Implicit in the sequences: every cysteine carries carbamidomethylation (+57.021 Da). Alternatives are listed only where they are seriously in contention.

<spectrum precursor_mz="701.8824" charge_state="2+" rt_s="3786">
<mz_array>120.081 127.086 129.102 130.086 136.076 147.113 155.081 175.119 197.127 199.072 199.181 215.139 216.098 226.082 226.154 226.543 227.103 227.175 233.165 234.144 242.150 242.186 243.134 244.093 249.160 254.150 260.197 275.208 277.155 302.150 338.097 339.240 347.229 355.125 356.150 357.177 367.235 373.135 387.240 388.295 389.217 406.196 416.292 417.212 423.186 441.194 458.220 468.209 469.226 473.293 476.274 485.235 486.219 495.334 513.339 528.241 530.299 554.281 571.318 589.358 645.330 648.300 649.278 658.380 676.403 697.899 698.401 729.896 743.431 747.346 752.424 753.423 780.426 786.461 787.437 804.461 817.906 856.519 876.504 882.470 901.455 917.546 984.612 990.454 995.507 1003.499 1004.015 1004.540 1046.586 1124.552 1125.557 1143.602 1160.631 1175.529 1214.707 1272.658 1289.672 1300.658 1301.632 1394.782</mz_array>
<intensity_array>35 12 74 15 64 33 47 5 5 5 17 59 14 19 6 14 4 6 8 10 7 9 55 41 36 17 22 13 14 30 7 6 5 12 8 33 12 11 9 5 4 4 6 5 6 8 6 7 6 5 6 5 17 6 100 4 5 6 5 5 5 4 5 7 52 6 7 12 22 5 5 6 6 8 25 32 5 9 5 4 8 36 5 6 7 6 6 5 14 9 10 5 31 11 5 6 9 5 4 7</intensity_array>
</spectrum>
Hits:
  IENELQYPGVLK [0.99]
Mods: none | Elemental formula: C64H103N15O20 | Theoretical neutral mass: 1401.7504 Da | Error: -0.1 ppm | Matched intensity: 63% | Bonds covered: 9 of 11 | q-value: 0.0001 | From protein: Ribonuclease Y (rny, H9UDW2) | Residues: 492-503
Fragment assignments: 127.09 [PG-CO internal], 129.10 [y1-H2O], 130.09 [y1-NH3], 136.08 [Y immonium], 147.11 [y1], 155.08 [PG internal], 215.14 [a2], 216.10 [EN-CO internal], 226.08 [EN-H2O internal], 242.15 [LQ internal], 242.19 [y2-H2O], 243.13 [b2], 244.09 [EN internal], 254.15 [PGV internal], 260.20 [y2], 355.13 [ENE-H2O internal], 357.18 [b3], 367.24 [PGVL internal], 373.14 [ENE internal], 417.21 [YPGV internal], 468.21 [b4-H2O], 485.24 [NELQ internal], 486.22 [b4], 513.34 [y5], 676.40 [y6], 787.44 [y7-NH3], 804.46 [y7], 917.55 [y8], 1046.59 [y9], 1125.56 [b10-H2O], 1143.60 [y10-NH3], 1160.63 [y10], 1272.66 [y11-NH3], 1289.67 [y11]

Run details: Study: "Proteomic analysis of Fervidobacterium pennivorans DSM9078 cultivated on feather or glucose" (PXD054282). This one is from Fervidobacterium pennivorans DSM 9078. Recorded for this sample: strain: DSM 9078; genome: CP003260. Digest: trypsin. The mass spectrometer was Orbitrap Exploris 480.